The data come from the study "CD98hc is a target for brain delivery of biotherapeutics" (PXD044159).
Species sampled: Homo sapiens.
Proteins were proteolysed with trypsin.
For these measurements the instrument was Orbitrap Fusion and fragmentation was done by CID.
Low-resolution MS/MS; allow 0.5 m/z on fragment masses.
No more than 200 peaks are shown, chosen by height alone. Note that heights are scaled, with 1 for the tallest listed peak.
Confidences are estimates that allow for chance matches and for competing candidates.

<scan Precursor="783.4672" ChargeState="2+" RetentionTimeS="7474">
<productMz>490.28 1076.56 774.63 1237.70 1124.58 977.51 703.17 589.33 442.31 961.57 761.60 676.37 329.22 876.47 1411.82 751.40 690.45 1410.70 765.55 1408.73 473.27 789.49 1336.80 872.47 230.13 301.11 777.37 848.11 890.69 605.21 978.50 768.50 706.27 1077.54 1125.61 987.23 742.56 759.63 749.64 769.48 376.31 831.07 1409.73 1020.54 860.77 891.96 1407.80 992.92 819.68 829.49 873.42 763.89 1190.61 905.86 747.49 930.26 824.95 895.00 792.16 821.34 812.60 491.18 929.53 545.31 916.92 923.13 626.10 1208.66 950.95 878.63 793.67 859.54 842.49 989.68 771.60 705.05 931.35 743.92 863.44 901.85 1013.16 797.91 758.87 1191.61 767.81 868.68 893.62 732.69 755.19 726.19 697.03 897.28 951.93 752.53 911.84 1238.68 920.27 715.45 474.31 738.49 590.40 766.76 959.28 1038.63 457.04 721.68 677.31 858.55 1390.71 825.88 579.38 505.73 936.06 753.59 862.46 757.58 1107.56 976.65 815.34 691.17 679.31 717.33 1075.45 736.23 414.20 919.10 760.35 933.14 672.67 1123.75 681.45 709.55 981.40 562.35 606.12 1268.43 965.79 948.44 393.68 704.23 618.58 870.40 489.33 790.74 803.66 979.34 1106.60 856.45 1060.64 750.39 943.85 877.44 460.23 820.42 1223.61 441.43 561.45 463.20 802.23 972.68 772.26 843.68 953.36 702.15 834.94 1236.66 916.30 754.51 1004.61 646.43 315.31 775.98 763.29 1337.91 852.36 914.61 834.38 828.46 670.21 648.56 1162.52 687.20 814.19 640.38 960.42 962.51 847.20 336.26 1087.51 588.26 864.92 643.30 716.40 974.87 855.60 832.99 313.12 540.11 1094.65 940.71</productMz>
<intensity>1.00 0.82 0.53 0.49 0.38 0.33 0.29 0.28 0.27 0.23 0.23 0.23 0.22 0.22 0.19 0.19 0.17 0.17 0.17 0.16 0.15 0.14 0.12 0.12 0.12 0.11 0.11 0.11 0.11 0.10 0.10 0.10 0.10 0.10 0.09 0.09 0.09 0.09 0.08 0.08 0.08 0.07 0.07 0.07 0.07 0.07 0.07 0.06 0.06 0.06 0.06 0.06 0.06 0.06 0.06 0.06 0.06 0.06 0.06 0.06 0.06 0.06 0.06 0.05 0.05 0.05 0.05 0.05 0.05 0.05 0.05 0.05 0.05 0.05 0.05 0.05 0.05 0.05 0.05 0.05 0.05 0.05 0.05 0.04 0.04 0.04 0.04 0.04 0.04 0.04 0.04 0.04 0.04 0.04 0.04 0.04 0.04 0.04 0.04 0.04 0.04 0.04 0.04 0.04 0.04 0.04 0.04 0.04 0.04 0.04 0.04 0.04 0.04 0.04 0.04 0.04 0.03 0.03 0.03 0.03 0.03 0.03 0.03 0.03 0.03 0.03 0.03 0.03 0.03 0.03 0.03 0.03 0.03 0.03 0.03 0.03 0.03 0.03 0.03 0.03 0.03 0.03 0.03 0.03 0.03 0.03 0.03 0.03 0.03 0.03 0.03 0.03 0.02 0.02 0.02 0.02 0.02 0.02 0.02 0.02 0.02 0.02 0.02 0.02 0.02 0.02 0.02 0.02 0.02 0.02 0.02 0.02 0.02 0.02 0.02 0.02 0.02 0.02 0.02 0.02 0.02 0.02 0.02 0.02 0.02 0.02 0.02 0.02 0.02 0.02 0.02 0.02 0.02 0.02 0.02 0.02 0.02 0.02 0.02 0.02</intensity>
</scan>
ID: (tmt)-VLFTSLADNK(tmt) (confidence 0.99)
Modified residues: a TMT 6/10/11-plex tag on the N-terminus and a TMT 6/10/11-plex tag on K10
Formula: C66[13C]8H122N14[15N]2O20
Theoretical neutral mass: 1564.9230 Da
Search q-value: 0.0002
Protein: Nesprin-1 (SYNE1, Q8NF91)
Location: 6495-6504
Measured neutral mass: 1564.920 Da
What each peak is: a1 at 301.11, b1 at 329.22, y1 at 376.31, b2 at 442.31, y2-NH3 at 473.27, y2-NH3+i at 474.31, y2 at 490.28, y2+i at 491.18, b3 at 589.33, b3+i at 590.40, y3 at 605.21, y3+i at 606.12, y4 at 676.37, y4+i at 677.31, b4 at 690.45, p-H2O^2 at 774.63, b5 at 777.37, y5 at 789.49, b6-H2O at 872.47, b6-H2O+i at 873.42, y6 at 876.47, y6+i at 877.44, b6 at 890.69, b7 at 961.57, b7+i at 962.51, y7 at 977.51, y7+i at 978.50, b8 at 1076.56, b8+i at 1077.54, y8-H2O at 1106.60, y8 at 1124.58, y8+i at 1125.61, b9 at 1190.61, b9+i at 1191.61, y9 at 1237.70, y9+i at 1238.68